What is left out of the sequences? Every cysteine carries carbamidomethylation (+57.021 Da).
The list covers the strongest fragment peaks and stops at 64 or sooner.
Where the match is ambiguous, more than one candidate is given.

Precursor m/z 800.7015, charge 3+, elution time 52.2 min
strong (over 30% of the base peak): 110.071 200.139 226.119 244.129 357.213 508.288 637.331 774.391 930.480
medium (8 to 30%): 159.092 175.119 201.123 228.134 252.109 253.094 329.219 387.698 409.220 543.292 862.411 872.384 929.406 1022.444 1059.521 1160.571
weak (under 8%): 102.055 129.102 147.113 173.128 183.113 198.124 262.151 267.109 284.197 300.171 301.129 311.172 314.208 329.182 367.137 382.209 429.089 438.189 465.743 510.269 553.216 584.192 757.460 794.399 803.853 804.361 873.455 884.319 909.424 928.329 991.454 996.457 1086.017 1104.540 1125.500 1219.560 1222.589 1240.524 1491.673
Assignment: (carb)-SLIWNHDSEDTEGVHEVFSR - 99%
Mods: carbamylation on the N-terminus; Mass error: +2.0 ppm; Explained intensity: 78%; Protein match: Heat shock protein 105 kDa (HSPH1, Q92598); Residues: 403-422; Protein's organism: Homo sapiens; Precursor neutral mass: 2399.083 Da; Residues whose order the peaks leave open: S1-L2
Fragment matches:
imm E 102.055
imm H 110.071
imm W 159.092
y1 175.119
b2-H2O 226.119
b2 244.129
int(NH) 252.109
int(HD) 253.094
y2 262.151
int(HE) 267.109
int(IW) 300.171
int(WN) 301.129
a3 329.219
b3 357.213
int(NHD) 367.137
y6²⁺ 387.698
y3 409.220
int(WNH) 438.189
y8²⁺ 465.743
y4 508.288
b4 543.292
int(WNHD) 553.216
y5 637.331
y6 774.391
b6 794.399
y14²⁺ 803.853
y14²⁺ iso1 804.361
y15²⁺ 872.384
y7 873.455
b7 909.424
y16²⁺ 929.406
y8 930.480
b8 996.457
y17²⁺ 1022.444
y9 1059.521
b9 1125.500
y10 1160.571
b10 1240.524
y13 1491.673

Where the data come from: Source species: Homo sapiens. Recorded for this sample: clinical group: histologically normal; time: adult; material: CD4+ T cells; extract: basic reversed-phase peptide fractionation; method: basic reversed-phase fractionation, LTQ Orbitrap Velos; fraction: 06. Fragmentation was carried out by HCD.